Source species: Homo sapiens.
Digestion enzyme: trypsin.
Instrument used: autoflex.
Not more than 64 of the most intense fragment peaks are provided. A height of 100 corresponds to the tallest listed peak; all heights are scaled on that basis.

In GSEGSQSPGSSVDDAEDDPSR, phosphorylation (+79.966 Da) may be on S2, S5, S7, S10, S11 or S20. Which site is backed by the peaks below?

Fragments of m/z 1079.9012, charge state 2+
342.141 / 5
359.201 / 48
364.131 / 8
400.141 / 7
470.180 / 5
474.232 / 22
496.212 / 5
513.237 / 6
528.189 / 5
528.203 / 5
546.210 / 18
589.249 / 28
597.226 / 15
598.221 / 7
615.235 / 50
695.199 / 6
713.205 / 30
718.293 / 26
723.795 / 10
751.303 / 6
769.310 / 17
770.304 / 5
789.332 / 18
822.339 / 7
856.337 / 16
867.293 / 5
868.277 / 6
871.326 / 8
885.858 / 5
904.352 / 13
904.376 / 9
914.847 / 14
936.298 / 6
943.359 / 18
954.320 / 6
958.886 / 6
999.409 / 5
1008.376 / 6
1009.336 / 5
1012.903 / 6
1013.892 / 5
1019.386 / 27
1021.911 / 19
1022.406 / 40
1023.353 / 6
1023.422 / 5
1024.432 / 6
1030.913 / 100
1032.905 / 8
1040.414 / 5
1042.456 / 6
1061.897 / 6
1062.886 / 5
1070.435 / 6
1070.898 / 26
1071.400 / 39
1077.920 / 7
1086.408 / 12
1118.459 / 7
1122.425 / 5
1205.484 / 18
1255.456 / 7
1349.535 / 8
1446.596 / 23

Result: site S7, GSEGSQS[Phospho]PGSSVDDAEDDPSR. The ion evidence from b6 at 546.210 and y16 2+ at 871.326 matches a modified S7 and not a modification on S5. b7 at 713.205, y14 2+ at 723.795 and y14 at 1446.596: consistent with S7, not with S10. With the modification on S7 there is a fit to b7 at 713.205, y11 at 1205.484 and y14 at 1446.596; with it on S11 there is not.

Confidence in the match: 99%
Peak identities: 359.20 -> y3, 474.23 -> y4, 589.25 -> y5, 718.29 -> y6, 789.33 -> y7, 904.38 -> y8, 1019.39 -> y9, 1118.46 -> y10, 1205.48 -> y11, 1349.54 -> y13, 1446.60 -> y14, 723.80 -> y14 2+, 871.33 -> y16 2+, 914.85 -> y17 2+, 943.36 -> y18 2+, 546.21 -> b6, 713.21 -> b7, 867.29 -> b9, 954.32 -> b10, 1255.46 -> b13, 822.34 -> y16-H3PO4 2+, 958.89 -> y19-H3PO4 2+, 400.14 -> b5-H2O, 528.20 -> b6-H2O, 615.24 -> b7-H3PO4, 695.20 -> b7-H2O, 769.31 -> b9-H3PO4, 856.34 -> b10-H3PO4, 936.30 -> b10-H2O, 1023.35 -> b11-H2O, 1042.46 -> b12-H3PO4, 1122.43 -> b12-H2O, 1030.91 -> p-H3PO4 2+, 1070.90 -> p-H2O 2+, 1071.40 -> p-NH3 2+